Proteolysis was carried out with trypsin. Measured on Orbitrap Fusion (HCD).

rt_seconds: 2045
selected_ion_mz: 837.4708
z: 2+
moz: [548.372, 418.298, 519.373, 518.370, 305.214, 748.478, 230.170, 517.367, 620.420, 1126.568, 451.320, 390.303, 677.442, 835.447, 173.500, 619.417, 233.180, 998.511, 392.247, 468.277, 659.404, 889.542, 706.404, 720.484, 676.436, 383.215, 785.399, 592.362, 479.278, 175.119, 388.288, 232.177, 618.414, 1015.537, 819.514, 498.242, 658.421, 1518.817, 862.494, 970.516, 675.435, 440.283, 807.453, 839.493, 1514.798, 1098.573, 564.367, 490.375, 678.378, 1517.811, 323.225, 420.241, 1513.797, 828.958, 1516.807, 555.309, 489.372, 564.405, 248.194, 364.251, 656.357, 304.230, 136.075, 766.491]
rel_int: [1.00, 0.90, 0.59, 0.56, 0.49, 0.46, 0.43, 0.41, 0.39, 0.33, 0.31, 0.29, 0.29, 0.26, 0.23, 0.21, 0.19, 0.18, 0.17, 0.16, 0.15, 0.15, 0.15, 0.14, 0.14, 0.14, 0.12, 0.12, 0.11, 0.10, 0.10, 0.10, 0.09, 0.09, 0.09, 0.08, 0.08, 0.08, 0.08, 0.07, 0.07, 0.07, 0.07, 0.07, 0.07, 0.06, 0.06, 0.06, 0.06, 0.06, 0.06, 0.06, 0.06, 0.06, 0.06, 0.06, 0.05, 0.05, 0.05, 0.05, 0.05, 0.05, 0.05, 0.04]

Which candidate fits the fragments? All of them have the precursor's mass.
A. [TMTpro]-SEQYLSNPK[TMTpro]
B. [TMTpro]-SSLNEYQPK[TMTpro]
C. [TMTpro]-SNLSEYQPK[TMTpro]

Candidate B, [TMTpro]-SSLNEYQPK[TMTpro].

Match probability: 99%
Matched peaks: {"Imm-Y": 136.075, "cleaved tag": 305.214, "a1": 364.251, "b1": 392.247, "y1": 451.320, "b2": 479.278, "y2": 548.372, "a3": 564.367, "b3": 592.362, "y3-18": 658.421, "y3-17": 659.404, "y3": 676.436, "b4": 706.404, "a5": 807.453, "precursor-17(2+)": 828.958, "b5": 835.447, "y4": 839.493, "a6": 970.516, "b6": 998.511, "a7": 1098.573, "b7": 1126.568}